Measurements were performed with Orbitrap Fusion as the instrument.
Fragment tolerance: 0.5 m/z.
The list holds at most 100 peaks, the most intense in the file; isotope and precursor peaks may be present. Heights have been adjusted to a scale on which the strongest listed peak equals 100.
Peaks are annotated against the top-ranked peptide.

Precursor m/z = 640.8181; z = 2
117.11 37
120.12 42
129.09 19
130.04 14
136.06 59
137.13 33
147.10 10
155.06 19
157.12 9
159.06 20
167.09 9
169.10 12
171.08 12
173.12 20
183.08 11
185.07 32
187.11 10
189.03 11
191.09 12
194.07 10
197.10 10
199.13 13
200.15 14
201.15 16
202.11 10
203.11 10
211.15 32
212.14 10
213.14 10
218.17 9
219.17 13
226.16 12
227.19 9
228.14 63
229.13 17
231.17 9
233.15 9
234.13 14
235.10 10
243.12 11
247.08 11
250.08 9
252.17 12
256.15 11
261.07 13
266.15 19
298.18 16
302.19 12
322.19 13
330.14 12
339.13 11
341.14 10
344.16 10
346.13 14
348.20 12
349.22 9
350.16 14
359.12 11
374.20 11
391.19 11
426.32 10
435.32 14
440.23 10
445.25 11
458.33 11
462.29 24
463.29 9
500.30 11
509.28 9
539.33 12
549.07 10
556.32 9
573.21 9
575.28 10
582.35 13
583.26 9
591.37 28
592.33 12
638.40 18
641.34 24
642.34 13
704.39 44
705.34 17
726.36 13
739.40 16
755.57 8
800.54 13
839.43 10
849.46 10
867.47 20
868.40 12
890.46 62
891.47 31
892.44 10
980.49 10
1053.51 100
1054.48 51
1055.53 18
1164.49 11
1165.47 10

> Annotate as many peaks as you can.
136.06  Y immonium
159.06  W immonium
167.09  y1-H2O
185.07  y1
200.15  a2
211.15  b2-NH3
228.14  b2
348.20  y2
374.20  b3-NH3
391.19  b3
445.25  y3-NH3
462.29  y3
463.29  y3 iso1
591.37  y4 or y8++
704.39  y5
705.34  y5 iso1
890.46  y6
891.47  y6 iso1
1053.51  y7
1054.48  y7 iso1

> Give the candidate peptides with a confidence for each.
VQYWIENYR[Label:13C(6)15N(4)]
Certainty: almost certain

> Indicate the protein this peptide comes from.
GATOR2 complex protein MIOS (MIOS, Q9NXC5), residues 693 to 701.

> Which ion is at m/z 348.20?
m/z 348.20 corresponds to y2, i.e. the last 2 residues (YR), charge 1+.